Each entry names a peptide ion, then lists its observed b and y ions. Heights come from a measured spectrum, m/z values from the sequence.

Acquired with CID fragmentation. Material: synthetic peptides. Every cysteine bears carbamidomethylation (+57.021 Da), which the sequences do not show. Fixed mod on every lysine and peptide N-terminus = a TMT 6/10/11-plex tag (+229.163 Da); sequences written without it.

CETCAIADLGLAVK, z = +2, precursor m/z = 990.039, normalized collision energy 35
• (376.276, 33) y1+
• (390.201, 7) b1+
• (475.344, 23) y2+
• (519.243, 13) b2+
• (546.381, 26) y3+
• (620.291, 10) b3+
• (659.465, 12) y4+
• (716.487, 33) y5+
• (730.921, 2) y12++
• (780.322, 21) b4+
• (795.442, 2) y13++
• (829.571, 99) y6+
• (851.359, 44) b5+
• (944.598, 41) y7+
• (964.443, 48) b6+
• (1015.635, 37) y8+
• (1035.480, 24) b7+
• (1128.719, 18) y9+
• (1150.507, 100) b8+
• (1199.756, 14) y10+
• (1263.591, 24) b9+
• (1320.613, 17) b10+
• (1359.787, 8) y11+
• (1433.697, 19) b11+
• (1460.834, 13) y12+
• (1504.734, 18) b12+
• (1589.877, 6) y13+
• (1603.802, 17) b13+

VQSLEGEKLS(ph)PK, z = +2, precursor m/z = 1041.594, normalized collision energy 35
• (329.239, 6) b1+
• (376.276, 11) y1+
• (457.297, 4) b2+
• (473.328, 100) y2+
• (544.329, 9) b3+
• (640.327, 5) y3+
• (648.870, 1) y7++
• (657.413, 8) b4+
• (665.393, 2) b8++
• (753.411, 2) y4+
• (786.456, 28) b5+
• (805.434, 7) b10++
• (813.449, 5) y10++
• (843.477, 6) b6+
• (877.479, 4) y11++
• (972.520, 17) b7+
• (1110.669, 6) y5+
• (1296.733, 13) y7+
• (1329.778, 13) b8+
• (1442.862, 19) b9+
• (1538.859, 1) y9+
• (1609.860, 6) b10+
• (1625.892, 3) y10+

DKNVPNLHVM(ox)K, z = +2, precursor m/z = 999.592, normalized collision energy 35
• (376.276, 33) y1+
• (622.380, 17) y3+
• (816.498, 17) b3+
• (827.497, 100) y10++
• (915.566, 83) b4+
• (1083.618, 50) y7+
• (1239.746, 17) b7+
• (1376.805, 50) b8+
• (1475.873, 17) b9+
• (1622.909, 17) b10+

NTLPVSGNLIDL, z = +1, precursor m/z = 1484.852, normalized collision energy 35
• (445.261, 5) b2+
• (558.345, 21) b3+
• (655.398, 3) b4+
• (754.466, 20) b5+
• (841.498, 10) b6+
• (898.520, 4) b7+
• (927.515, 21) y9+
• (1012.562, 18) b8+
• (1040.599, 4) y10+
• (1125.646, 37) b9+
• (1141.646, 1) y11+
• (1238.731, 59) b10+
• (1353.758, 100) b11+

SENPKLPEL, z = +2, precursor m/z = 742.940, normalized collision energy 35
• (317.202, 5) b1+
• (358.197, 7) y3+
• (414.773, 2) y5++
• (446.245, 20) b2+
• (463.300, 2) y6++
• (471.281, 3) y4+
• (507.803, 52) b5++
• (520.321, 1) y7++
• (560.288, 23) b3+
• (564.345, 100) b6++
• (584.842, 3) y8++
• (612.871, 15) b7++
• (657.341, 5) b4+
• (677.393, 88) b8++
• (828.539, 3) y5+
• (925.592, 27) y6+
• (1014.598, 7) b5+
• (1039.635, 15) y7+
• (1127.682, 16) b6+
• (1168.677, 3) y8+

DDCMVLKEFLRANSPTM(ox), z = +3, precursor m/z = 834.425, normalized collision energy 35
• (345.197, 40) b1+
• (460.224, 60) b2+
• (660.856, 80) b7++
• (725.378, 80) b8++
• (751.295, 80) b4+
• (769.914, 80) y11++
• (792.367, 40) y7+
• (798.912, 100) b9++
• (855.454, 40) b10++
• (933.505, 40) b11++
• (1021.525, 60) y15++
• (1026.045, 40) b13++
• (1052.519, 20) y9+
• (1069.561, 80) b14++
• (1168.611, 20) b16++